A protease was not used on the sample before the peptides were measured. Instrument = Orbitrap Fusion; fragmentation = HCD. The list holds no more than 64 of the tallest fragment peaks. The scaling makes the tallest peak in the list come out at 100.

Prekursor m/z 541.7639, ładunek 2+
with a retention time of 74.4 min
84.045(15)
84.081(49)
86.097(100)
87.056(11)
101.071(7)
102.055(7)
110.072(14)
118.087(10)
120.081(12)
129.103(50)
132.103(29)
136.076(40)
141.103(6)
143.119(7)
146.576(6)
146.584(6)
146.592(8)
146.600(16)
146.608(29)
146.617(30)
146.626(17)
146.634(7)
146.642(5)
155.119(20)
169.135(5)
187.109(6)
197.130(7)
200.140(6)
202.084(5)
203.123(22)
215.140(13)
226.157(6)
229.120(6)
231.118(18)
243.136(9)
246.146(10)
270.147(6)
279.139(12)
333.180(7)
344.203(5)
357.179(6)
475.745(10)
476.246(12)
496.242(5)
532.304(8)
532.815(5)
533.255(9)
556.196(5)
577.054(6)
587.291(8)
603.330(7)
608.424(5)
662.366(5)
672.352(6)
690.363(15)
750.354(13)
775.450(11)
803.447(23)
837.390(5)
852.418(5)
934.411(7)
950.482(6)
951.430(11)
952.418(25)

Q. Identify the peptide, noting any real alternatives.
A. VMLENYSNL
Assignment confidence: near certain, 99%
Alternatives: none close

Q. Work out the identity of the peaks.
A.
84.045 → immonium E-H2O
86.097 → immonium L/I
87.056 → immonium N
102.055 → immonium E
132.103 → y1
136.076 → immonium Y
203.123 → a2
229.120 → y2-NH3
231.118 → b2
246.146 → y2
333.180 → y3
344.203 → b3
357.179 → internal-LEN
496.242 → y4
533.255 → precursor-NH3++
587.291 → b5
750.354 → b6
837.390 → b7
852.418 → y7
934.411 → b8-NH3
951.430 → b8
Another precursor seems to contribute: RIFGESIM(+15.99)I (2+), giving y2 279.139, b5 603.330, b6 690.363, b7 803.447, b8 950.482